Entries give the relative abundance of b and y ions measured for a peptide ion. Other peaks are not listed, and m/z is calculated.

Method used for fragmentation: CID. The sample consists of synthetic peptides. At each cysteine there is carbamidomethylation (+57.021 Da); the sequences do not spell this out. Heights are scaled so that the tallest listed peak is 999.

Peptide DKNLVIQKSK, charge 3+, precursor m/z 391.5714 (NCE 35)
147.1128 156 y1
181.6235 26 y3++
234.1448 91 y2
236.1317 26 b4++
244.1292 130 b2
245.6528 78 y4++
285.6659 117 b5++
302.1949 467 y5++
342.2080 143 b6++
351.7291 117 y6++
358.1721 143 b3
362.2398 272 y3
406.2372 26 b7++
408.2711 208 y7++
465.2926 493 y8++
470.2847 143 b8++
471.2562 610 b4
490.2984 701 y4
513.8007 182 b9++
529.3400 117 y9++
570.3246 506 b5
603.3824 999 y5
683.4086 65 b6
702.4509 65 y6

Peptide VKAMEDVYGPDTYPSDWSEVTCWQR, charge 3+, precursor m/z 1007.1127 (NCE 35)
303.1775 10 y2
375.6712 10 y5++
387.1967 20 b7++
425.2054 20 y6++
468.7284 10 b8++
489.2568 100 y3
533.2427 20 y8++
545.7655 20 b10++
559.2908 30 b5
603.2790 30 b11++
626.2824 50 y9++
649.2875 270 y4
653.8029 40 b12++
674.3178 110 b6
683.7959 40 y10++
727.3119 40 y11++
735.3345 110 b13++
750.3351 579 y5
773.3862 220 b7
775.8383 999 y12++
783.8609 50 b14++
827.3769 40 b15++
849.4036 290 y6
857.3699 240 y13++
884.8904 100 b16++
907.8938 80 y14++
936.4495 460 b8
965.4072 140 y15++
978.4462 490 y7
993.4710 150 b9
1021.4460 20 b18++
1042.4443 500 y17++
1065.4781 330 y8
1085.9673 70 b19++
1090.5238 40 b10
1123.9761 320 y18++
1135.5016 200 b20++
1173.5103 80 y19++
1186.0254 90 b21++
1205.5507 120 b11
1231.0237 30 y20++
1251.5575 190 y9
1266.0406 50 b22++
1295.5450 10 y21++
1306.5984 160 b12
1359.0803 80 b23++
1366.5845 60 y10
1396.5837 40 y23++
1423.1096 50 b24++
1453.6165 70 y11
1469.6617 390 b13
1550.6693 430 y12
1566.7145 10 b14
1713.7325 20 y13
1768.7734 20 b16

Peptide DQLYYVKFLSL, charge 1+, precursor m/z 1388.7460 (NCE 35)
520.2402 60 b4
607.3813 130 y5
683.3035 160 b5
706.4498 70 y6
782.3719 280 b6
869.5131 60 y7
910.4669 30 b7
1032.5764 60 y8
1057.5353 609 b8
1145.6605 30 y9
1170.6194 999 b9
1257.6514 290 b10
1273.7191 90 y10

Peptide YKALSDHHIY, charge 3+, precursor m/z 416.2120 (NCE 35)
182.0812 230 y1
292.1656 90 b2
295.1652 100 y2
363.2027 20 b3
386.1747 50 y6++
432.2242 30 y3
476.7354 500 b8++
478.2352 999 y8++
533.2775 929 b9++
542.2827 300 y9++
569.2831 50 y4
678.3457 60 b6
684.3100 20 y5
771.3420 70 y6
815.4046 30 b7
952.4636 20 b8

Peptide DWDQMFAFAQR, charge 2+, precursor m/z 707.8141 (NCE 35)
296.6637 65 y5++
302.1135 131 b2
303.1775 213 y2
370.1979 33 y6++
374.2146 573 y3
417.1405 115 b3
435.7182 49 y7++
499.7475 491 y8++
521.2831 753 y4
545.1990 164 b4
557.2609 164 y9++
592.3202 802 y5
676.2396 999 b5
739.3886 884 y6
823.3079 475 b6
870.4291 442 y7
894.3451 442 b7
998.4877 164 y8
1041.4135 557 b8
1112.4506 279 b9
1113.5146 393 y9
1240.5092 213 b10

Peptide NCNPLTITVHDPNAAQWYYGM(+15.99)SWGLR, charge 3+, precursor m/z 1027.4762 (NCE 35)
345.2245 69 y3
383.1892 28 y6++
389.1238 42 b3
411.7000 28 y7++
486.1765 14 b4
493.2317 28 y8++
531.3038 69 y4
574.7633 42 y9++
575.7873 28 b10++
599.2606 42 b5
618.3358 125 y5
633.3008 28 b11++
667.8030 69 y10++
681.8271 55 b12++
700.3083 83 b6
731.8323 55 y11++
738.8486 69 b13++
765.3712 250 y6
767.3508 69 y12++
774.3672 83 b14++
802.8694 69 y13++
809.8857 42 b15++
813.3923 97 b7
822.3927 375 y7
873.9150 125 b16++
908.4172 236 y15++
914.4400 180 b8
965.9307 125 y16++
966.9547 97 b17++
985.4560 541 y8
1013.5084 97 b9
1048.4863 180 b18++
1083.9944 69 y18++
1130.0181 208 b19++
1134.5182 389 y19++
1148.5193 402 y9
1150.5674 111 b10
1158.5288 42 b20++
1191.0602 125 y20++
1232.0465 97 b21++
1241.5841 139 y21++
1265.5942 125 b11
1275.5625 55 b22++
1298.1261 69 y22++
1334.5986 305 y10
1346.6525 999 y23++
1368.6022 55 b23++
1397.1129 42 b24++
1403.6740 569 y24++
1453.6549 69 b25++
1462.6572 139 y11
1476.6899 55 b13
1483.6892 28 y25++
1533.6943 69 y12
1547.7271 42 b14
1604.7314 28 y13
1618.7642 42 b15
1746.8228 28 b16
1815.8271 28 y15
1932.9021 14 b17